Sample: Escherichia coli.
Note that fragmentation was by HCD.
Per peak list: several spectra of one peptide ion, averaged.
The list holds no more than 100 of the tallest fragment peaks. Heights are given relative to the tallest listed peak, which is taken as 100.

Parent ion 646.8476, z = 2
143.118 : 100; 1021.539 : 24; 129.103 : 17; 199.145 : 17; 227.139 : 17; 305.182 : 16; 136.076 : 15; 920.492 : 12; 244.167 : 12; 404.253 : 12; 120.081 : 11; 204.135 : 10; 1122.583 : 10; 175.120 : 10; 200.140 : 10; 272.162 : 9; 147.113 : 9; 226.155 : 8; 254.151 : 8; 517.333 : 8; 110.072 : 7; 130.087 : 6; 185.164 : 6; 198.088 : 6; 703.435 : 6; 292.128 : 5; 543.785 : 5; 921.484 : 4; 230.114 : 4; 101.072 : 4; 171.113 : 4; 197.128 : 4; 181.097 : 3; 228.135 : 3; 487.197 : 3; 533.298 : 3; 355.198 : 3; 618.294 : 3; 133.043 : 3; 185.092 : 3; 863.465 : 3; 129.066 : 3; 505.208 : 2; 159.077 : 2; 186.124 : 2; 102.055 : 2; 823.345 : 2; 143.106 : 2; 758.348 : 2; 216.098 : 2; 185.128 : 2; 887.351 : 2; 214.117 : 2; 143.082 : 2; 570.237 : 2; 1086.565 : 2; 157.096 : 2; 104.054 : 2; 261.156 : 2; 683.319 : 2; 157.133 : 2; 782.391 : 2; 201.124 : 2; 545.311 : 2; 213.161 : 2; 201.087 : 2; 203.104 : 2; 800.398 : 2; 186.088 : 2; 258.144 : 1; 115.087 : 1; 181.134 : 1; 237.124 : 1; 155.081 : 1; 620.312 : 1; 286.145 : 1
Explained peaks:
y1 147.113
y2 204.135
y3 305.182
y4 404.253
y5 517.333
y7 703.435
y8 863.465
y9 920.492
y10 1021.539
y11 1122.583
b1 171.113
b2 272.162
y1-H2O 129.103
y1-NH3 130.087
y2-H2O 186.124
b2-H2O 254.151
b3-H2O 355.198
b7-H2O 758.348
a1 143.118
a2 244.167
TG internal 159.077
TT-H2O internal 185.092
VI-CO internal 185.164
VT internal 201.124
TT internal 203.104
VI internal 213.161
VTG internal 258.144
immonium C(cam) 133.043
y9 M+1 921.484
Peptide matches:
#1 (+57.02)-LTTGC(+57.02)SVIVTGK - 0.99
Modifications: carbamidomethylation on the N-terminus and carbamidomethylation on C5; Molecular formula: C54H97N15O19S; Calculated mass: 1291.6806 Da; Protein: Asparagine--tRNA ligase (asnS, P0A8M0); Residues: 68-79